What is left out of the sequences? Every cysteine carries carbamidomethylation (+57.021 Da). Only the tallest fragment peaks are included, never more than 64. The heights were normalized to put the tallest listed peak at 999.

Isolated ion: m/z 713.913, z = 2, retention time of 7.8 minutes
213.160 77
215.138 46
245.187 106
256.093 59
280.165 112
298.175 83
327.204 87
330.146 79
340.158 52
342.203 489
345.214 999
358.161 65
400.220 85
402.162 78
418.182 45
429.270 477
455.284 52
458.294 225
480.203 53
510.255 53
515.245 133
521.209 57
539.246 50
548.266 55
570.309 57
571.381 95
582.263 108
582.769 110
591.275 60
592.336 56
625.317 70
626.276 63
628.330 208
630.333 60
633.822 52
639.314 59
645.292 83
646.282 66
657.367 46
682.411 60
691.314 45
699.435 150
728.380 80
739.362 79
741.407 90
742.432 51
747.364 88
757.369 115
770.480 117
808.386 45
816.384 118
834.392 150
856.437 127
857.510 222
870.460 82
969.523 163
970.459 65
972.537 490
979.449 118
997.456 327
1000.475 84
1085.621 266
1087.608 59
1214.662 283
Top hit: IVELDSAQIIPTK, probability 99%
PTMs: none; Elemental formula: C64H111N15O21; Theoretical neutral mass: 1425.8079 Da; Explained intensity: 52%; Taxon: Acetivibrio thermocellus
Peak identities:
213.160	b2+
327.204	y3-H2O+
342.203	b3+
345.214	y3+
358.161	int(ELD)
400.220	int(SAQI)
402.162	int(DSAQ)
455.284	b4+
458.294	y4+
570.309	b5+
571.381	y5+
657.367	y12++
682.411	y6-NH3+
699.435	y6+
728.380	b7+
770.480	y7+
856.437	b8+
857.510	y8+
969.523	b9+
972.537	y9+
1085.621	y10+
1214.662	y11+

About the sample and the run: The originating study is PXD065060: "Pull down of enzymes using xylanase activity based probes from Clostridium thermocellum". Sample organism: Acetivibrio thermocellus DSM 2360. Conditions of this sample: strain: DSM 2360; material: secretome; medium: MTC medium with cellobiose. Digestion: trypsin. Analysis was carried out on timsTOF HT.